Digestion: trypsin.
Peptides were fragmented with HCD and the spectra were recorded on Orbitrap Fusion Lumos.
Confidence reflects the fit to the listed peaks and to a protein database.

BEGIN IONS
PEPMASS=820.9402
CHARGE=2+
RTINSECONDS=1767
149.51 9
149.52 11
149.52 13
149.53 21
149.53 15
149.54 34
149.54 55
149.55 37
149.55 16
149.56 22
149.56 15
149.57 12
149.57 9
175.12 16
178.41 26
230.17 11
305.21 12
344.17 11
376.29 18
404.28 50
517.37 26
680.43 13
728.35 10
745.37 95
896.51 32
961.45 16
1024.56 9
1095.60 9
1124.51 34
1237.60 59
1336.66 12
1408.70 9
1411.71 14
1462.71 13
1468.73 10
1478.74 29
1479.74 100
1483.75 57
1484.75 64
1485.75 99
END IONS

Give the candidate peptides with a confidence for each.
(+304.21)-VIYTDQAGQWR [0.99]

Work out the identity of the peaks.
175.12 (y1) | 305.21 (whole tag) | 344.17 (y2-NH3) | 376.29 (a1) | 404.28 (b1) | 517.37 (b2) | 680.43 (b3) | 728.35 (y6-NH3) | 745.37 (y6) | 896.51 (b5) | 961.45 (y8) | 1024.56 (b6) | 1095.60 (b7) | 1124.51 (y9) | 1237.60 (y10)

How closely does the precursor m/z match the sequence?
m/z calculated: 820.9394. Resulting error: +0.9 ppm.

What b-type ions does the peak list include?
b1, b2, b3, b5, b6 and b7.